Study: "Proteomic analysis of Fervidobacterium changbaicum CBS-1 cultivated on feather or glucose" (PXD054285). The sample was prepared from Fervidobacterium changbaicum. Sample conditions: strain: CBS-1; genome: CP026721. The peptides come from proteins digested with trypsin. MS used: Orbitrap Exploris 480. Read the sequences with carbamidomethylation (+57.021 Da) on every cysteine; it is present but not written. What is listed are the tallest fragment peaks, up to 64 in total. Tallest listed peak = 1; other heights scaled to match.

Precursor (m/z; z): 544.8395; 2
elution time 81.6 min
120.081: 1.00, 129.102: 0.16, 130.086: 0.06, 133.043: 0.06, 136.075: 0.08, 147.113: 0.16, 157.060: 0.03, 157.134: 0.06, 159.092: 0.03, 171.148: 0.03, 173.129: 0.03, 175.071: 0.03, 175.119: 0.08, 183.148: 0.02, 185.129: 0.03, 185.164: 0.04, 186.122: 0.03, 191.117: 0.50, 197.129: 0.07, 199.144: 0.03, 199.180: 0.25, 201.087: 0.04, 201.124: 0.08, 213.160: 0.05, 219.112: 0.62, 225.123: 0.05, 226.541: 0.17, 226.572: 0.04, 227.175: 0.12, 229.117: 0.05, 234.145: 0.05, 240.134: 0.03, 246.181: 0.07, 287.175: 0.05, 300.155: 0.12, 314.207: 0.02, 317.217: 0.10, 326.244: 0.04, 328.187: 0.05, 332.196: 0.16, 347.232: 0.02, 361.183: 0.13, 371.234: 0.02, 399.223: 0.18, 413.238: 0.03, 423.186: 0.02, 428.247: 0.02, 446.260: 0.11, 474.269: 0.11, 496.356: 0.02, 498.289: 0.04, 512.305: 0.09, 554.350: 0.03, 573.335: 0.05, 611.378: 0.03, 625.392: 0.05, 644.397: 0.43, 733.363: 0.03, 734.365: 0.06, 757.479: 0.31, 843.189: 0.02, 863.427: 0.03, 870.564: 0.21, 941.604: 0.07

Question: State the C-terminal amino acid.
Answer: It is lysine (K).

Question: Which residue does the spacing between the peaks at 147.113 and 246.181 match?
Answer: Observed difference: 99.068. Matching residue: valine (V). Residue mass: 99.068.

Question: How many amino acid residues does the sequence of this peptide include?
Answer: 10 residues long.

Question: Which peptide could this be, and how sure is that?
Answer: {"FALIVVEAVK": "near certain"}

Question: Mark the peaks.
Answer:
120.08,imm. F
129.10,y1-H2O
130.09,y1-NH3
147.11,y1
157.13,int(AL-CO)
171.15,int(VV-CO)
185.13,int(AL)
185.16,int(IV-CO)
191.12,a2
199.14,int(VV)
199.18,int(LI-CO)
201.09,int(EA)
201.12,int(VE-CO)
213.16,int(IV)
219.11,b2
227.18,int(LI)
229.12,int(VE)
246.18,y2
300.16,int(VEA)
317.22,y3
326.24,int(LIV)
328.19,int(VVE)
332.20,b3
399.22,int(VVEA)
428.25,y4-H2O
446.26,y4
644.40,y6
757.48,y7
870.56,y8
941.60,y9